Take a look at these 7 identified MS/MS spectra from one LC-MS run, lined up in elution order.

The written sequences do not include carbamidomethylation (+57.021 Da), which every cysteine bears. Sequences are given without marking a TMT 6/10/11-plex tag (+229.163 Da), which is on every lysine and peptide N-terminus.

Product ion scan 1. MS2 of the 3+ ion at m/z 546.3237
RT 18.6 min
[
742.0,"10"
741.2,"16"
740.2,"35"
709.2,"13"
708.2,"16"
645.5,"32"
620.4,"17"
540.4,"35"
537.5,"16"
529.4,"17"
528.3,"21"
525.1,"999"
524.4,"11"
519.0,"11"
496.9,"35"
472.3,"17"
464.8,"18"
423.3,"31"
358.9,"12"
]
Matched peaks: 645.5 y4; 423.3 b3^2+; 496.9 b4^2+; 540.4 prec-18^3+
First choice: KEEM[Oxidation]PATK
Confidence: probable, 90%
Also possible: n/a

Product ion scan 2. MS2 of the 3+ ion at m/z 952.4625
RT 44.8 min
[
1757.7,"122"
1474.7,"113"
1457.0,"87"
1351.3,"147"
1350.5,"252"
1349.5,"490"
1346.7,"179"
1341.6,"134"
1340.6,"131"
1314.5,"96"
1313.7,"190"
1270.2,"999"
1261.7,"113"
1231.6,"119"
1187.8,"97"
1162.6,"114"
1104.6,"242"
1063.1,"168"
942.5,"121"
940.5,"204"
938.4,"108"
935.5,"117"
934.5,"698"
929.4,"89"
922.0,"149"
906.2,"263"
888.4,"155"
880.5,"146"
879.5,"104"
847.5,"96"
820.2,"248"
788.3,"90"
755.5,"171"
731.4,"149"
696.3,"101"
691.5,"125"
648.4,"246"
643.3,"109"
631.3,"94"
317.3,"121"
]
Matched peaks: 648.4 y7; 1162.6 y11; 1346.7 y13; 1474.7 y14; 1757.7 y17; 879.5 y17^2+; 1063.1 y21^2+; 1270.2 y25^2+; 317.3 b1; 731.4 b5; 942.5 b8; 691.5 b12^2+; 755.5 b13^2+; 847.5 b15^2+; 1104.6 b19^2+; 1341.6 b25^2+; 631.3 y7-17; 888.4 y9-17; 1231.6 b22-18^2+ or y12-18
First choice: SPAFVGPGRPGEQPSPCQEGSQGGSR
Confidence: probable, 90%
Also possible: n/a

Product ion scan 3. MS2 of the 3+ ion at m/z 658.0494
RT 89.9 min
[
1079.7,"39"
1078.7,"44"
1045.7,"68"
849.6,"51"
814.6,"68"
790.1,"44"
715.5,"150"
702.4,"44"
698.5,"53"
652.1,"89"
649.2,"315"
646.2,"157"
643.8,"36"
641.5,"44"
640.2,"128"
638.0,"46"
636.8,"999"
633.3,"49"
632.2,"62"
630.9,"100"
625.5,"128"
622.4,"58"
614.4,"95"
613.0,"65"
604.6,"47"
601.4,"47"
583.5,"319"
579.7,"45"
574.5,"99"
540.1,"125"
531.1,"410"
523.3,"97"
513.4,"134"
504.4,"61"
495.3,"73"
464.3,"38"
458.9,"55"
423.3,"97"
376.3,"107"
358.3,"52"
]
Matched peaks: 376.3 y1; 513.4 y2; 614.4 y3; 715.5 y4; 814.6 y5; 464.3 y6^2+; 698.5 b4; 423.3 b5^2+; 458.9 b6^2+; 1045.7 b7; 523.3 b7^2+; 495.3 y2-18; 790.1 b12-18^2+; 652.1 prec-18^3+
First choice: VQLQM[Oxidation]AELVTTHK
Confidence: probable, 90%
Also possible: n/a

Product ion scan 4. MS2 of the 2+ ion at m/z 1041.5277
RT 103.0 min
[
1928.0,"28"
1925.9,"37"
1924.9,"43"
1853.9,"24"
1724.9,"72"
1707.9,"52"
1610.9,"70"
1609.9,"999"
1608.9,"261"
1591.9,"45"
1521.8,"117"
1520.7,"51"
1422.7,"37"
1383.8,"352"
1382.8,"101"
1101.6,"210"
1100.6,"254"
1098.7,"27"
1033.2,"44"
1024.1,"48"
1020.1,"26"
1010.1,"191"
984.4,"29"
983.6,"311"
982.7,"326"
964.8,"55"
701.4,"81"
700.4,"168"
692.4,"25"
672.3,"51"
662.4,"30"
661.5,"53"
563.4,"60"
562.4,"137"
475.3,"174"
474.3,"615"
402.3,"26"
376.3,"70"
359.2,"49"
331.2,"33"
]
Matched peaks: 376.3 y1; 562.4 y2; 661.5 y3; 982.7 y6; 1382.8 y10; 1608.9 y12; 359.2 b1; 474.3 b2; 700.4 b4; 1100.6 b8; 1520.7 b12; 1591.9 y12-17; 331.2 a1; 672.3 a4; 475.3 b2 isotope; 563.4 y2 isotope; 662.4 y3 isotope; 701.4 b4 isotope; 1101.6 b8 isotope
First choice: EDPEPSTDGTYVWK
Confidence: confident, 99%
Also possible: n/a

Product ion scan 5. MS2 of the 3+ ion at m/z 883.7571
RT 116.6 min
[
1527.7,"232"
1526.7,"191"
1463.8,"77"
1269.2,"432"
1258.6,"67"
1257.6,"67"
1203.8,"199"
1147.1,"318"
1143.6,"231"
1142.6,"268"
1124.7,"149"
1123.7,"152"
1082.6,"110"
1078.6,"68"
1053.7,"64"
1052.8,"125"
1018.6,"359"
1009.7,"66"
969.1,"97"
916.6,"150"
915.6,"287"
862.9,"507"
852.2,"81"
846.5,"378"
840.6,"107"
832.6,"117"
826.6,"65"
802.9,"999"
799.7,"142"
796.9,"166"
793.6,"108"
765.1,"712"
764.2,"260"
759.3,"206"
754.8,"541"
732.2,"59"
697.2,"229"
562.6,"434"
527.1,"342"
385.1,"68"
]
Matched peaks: 1142.6 y10; 1257.6 y11; 1526.7 y14; 764.2 y14^2+; 799.7 y15^2+; 915.6 b6; 1052.8 b7; 527.1 b7^2+; 1123.7 b8; 562.6 b8^2+; 697.2 b11^2+; 754.8 b12^2+; 802.9 b13^2+; 1203.8 b9-17; 916.6 b6 isotope; 1053.7 b7 isotope; 1143.6 y10 isotope
First choice: VCISILHAPGDDPM[Oxidation]GYESSAER
Confidence: probable, 90%
Also possible: n/a

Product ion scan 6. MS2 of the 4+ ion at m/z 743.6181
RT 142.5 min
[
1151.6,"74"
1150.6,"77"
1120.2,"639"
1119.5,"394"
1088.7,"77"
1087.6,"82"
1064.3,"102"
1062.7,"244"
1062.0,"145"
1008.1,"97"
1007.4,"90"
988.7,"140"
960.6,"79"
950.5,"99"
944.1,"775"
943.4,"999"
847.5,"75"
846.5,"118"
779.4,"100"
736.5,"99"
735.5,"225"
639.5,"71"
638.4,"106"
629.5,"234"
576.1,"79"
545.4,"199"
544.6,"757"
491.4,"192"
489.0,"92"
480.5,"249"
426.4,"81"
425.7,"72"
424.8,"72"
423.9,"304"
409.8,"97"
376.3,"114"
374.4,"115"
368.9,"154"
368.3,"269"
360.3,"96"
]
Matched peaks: 376.3 y1; 491.4 y2; 638.4 y3; 735.5 y4; 368.3 y4^2+; 425.7 y5^2+; 943.4 y14^2+; 1007.4 y15^2+; 374.4 b4^2+; 846.5 b5; 423.9 b5^2+; 480.5 b6^2+; 1087.6 b7; 544.6 b7^2+; 1062.0 b16^2+; 1119.5 b17^2+; 736.5 y4 isotope; 847.5 b5 isotope
First choice: HCGYVLQPSTMRDEAFDPFDK
Confidence: probable, 90%
Also possible: n/a

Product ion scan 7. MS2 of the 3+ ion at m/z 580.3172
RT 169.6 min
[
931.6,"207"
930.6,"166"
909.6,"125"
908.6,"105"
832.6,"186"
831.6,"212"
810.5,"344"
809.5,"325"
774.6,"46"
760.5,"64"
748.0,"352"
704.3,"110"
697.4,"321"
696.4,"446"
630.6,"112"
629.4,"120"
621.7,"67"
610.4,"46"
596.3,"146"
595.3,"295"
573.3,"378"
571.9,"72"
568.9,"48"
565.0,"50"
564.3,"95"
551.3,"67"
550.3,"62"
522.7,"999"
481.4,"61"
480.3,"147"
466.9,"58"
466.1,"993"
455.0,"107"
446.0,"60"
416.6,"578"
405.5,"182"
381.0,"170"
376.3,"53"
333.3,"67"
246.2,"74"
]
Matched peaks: 246.2 y2; 333.3 y3; 480.3 y4; 595.3 y5; 696.4 y6; 809.5 y7; 405.5 y7^2+; 908.6 y8; 455.0 y8^2+; 629.4 b4; 760.5 b5; 381.0 b5^2+; 831.6 b6; 930.6 b7; 466.1 b7^2+; 522.7 b8^2+; 573.3 b9^2+; 704.3 b11^2+; 446.0 y8-18^2+; 596.3 y5 isotope
First choice: LATNMAVITDFSAR
Confidence: confident, 99%
Also possible: n/a

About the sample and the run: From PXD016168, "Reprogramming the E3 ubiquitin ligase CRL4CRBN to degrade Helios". organism=Homo sapiens. Recorded for this sample: run type: fraction series; strain: Jurkat; material: cells; health: T-cell acute lymphoblastic leukemia cell line; time: 4 hours; tmt channels: vehicle (DMSO) x3, ALV1 1 µM, ALV2 1 µM; fraction: 20. Proteins were cut into peptides with trypsin. These are CID spectra acquired on Orbitrap Fusion Lumos. The fragment scans are low resolution (about ±0.5 m/z).